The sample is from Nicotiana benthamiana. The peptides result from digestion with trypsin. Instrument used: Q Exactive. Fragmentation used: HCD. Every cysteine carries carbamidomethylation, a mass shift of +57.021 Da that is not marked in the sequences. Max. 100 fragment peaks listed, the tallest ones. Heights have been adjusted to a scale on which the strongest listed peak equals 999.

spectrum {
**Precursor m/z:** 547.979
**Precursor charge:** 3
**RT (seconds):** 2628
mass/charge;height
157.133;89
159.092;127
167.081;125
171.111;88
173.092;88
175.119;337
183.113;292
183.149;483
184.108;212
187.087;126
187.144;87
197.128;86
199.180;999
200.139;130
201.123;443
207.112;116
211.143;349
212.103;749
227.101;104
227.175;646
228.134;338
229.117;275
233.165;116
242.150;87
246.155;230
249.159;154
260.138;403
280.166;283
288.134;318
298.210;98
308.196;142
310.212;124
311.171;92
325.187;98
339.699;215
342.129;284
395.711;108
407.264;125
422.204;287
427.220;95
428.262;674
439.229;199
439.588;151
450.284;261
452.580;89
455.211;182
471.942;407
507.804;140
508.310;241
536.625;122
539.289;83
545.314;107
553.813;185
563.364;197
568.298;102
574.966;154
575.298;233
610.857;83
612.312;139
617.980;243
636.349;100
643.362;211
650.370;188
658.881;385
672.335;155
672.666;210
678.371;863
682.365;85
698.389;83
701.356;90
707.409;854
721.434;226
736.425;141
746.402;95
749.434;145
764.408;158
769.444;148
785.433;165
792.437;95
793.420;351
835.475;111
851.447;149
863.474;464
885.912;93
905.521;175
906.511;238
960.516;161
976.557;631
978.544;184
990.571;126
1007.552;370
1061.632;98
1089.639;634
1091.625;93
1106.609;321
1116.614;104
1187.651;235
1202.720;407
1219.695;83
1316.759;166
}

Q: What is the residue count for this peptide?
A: The peptide has 14 residues.

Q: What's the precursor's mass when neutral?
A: Applying (m/z − 1.00728) × 3 yields 1640.915 Da.

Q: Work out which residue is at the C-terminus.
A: K, that is, lysine.

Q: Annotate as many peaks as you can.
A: 450.284 = y(3) | 563.364 = y(4) | 339.699 = y(5) 2+ | 793.420 = y(6) | 906.511 = y(7) | 1007.552 = y(8) | 1106.609 = y(9) | 553.813 = y(9) 2+ | 1219.695 = y(10) | 1316.759 = y(11) | 658.881 = y(11) 2+ | 439.588 = y(11) 3+ | 707.409 = y(12) 2+ | 471.942 = y(12) 3+ | 229.117 = b(2) | 736.425 = b(7) | 650.370 = y(11)-NH3 2+ | 201.123 = a(2) | 308.196 = int PPI | 310.212 = int PIV | 407.264 = int PPIV | 508.310 = int PPIVT

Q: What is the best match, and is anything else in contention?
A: LDPPIVTLDDLFRK (99%)